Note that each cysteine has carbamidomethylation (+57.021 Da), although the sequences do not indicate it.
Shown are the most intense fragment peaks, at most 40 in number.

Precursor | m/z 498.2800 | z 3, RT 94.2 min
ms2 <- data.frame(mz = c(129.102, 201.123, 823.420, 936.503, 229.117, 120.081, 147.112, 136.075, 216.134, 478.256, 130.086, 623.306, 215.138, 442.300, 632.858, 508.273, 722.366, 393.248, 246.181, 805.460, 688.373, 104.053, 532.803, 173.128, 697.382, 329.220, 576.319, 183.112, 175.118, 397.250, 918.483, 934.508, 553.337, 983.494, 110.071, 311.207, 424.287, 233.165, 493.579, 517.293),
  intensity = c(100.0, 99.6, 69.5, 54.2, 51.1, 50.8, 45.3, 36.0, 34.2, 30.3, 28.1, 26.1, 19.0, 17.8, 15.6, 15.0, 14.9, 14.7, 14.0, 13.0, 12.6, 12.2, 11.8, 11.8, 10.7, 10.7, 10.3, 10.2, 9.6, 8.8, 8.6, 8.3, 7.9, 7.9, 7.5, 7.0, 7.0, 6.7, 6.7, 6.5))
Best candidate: VELSKLTVDDFVK
P(correct): 0.99
Mods: none; Theoretical neutral mass: 1491.8185 Da; Error: -0.2 ppm; Explained intensity: 80%; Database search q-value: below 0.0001; Taxon: Bacillus atrophaeus; Order not fixed by the main ion series: none
Ion assignments: 120.081 = F immonium, 129.102 = y1-H2O, 130.086 = y1-NH3, 147.112 = y1, 201.123 = a2, 215.138 = internal LT, 216.134 = internal SK, 229.117 = b2, 246.181 = y2, 311.207 = internal LSK-H2O, 329.220 = internal LSK, 393.248 = y3, 442.300 = internal LSKL, 508.273 = y4, 532.803 = y9++, 576.319 = y10++, 623.306 = y5, 632.858 = y11++, 688.373 = y12-H2O++, 697.382 = y12++, 722.366 = y6, 823.420 = y7, 918.483 = y8-H2O, 936.503 = y8

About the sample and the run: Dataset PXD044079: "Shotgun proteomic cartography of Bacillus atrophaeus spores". The material is from Bacillus atrophaeus ATCC 9372. Experimental condition: strain: ATCC 9372; material: spores; extract: SDS-PAGE single band, trypsin digest. The protease here was trypsin. Recorded on Q Exactive HF.